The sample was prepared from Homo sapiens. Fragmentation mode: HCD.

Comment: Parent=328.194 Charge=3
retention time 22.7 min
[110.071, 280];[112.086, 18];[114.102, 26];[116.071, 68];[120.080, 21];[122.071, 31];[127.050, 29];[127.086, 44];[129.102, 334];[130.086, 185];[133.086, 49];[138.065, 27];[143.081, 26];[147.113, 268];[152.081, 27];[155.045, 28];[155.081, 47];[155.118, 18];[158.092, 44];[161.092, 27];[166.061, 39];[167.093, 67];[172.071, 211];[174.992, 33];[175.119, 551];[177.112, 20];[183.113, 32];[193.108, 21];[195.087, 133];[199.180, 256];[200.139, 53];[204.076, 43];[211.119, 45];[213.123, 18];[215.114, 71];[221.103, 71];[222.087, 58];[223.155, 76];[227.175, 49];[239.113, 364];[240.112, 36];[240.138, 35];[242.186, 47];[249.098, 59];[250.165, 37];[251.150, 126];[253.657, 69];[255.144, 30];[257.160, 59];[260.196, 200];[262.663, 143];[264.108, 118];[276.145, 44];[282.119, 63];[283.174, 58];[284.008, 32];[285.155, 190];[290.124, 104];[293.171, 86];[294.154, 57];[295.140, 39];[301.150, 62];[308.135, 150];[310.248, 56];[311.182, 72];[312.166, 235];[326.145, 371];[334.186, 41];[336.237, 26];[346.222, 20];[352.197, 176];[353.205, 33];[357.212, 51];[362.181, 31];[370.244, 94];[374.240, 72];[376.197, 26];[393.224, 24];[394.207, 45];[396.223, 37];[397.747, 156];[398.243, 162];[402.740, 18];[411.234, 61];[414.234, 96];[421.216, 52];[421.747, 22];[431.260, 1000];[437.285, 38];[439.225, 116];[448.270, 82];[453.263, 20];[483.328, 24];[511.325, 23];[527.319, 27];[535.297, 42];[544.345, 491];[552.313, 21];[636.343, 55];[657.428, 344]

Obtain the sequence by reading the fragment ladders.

The precursor's neutral mass is 981.560 Da, given m/z 328.194 and charge 3+.

y ions, from the C-terminus, starting at water plus a proton (19.018):
y1 147.113: +128.095 = K
y2 260.196: +113.083 = L/I
y3 374.240: +114.044 = N
y4 431.260: +57.020 = G
y5 544.345: +113.085 = L/I
y6 657.428: +113.083 = L/I
From the last y ion up to MH+: 325.14 = a gap that this step does not resolve

Beginning at a proton (1.007), read the b ions from the N-terminus:
b? 326.145: +325.138 = a gap that this step does not resolve
b? 439.225: +113.080 = L/I
b? 552.313: +113.088 = L/I

Sequence with mass gaps: <gap 325.138>LLGNLK. Mass does not tell L from I, so L stands for either.

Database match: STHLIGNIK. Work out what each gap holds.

STH accounts for the 325.138 gap (calc. 325.139).
Whole peptide: calculated 981.561 Da, measured 981.560.

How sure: very strong
Fragment matches: 431.260 y4, 544.345 y5, 326.145 b3, 239.113 internal TH, 657.428 y6, 129.102 y1-H2O, 110.071 imm H, 147.113 y1, 199.180 internal LI-CO, 172.071 internal GN, 260.196 y2, 285.155 internal IGN, 130.086 y1-NH3, 352.197 internal THL, 397.747 y7++, 308.135 b3-H2O, 251.150 internal HL, 439.225 b4, 414.234 y4-NH3, 448.270 y8++, 223.155 internal HL-CO, 374.240 y3, 221.103 internal TH-H2O, 411.234 a4, 421.216 b4-H2O, 357.212 y3-NH3, 227.175 internal LI, 242.186 y2-H2O, 211.119 internal TH-CO, 334.186 internal THL-H2O, 161.092 a2, 527.319 y5-NH3, 552.313 b5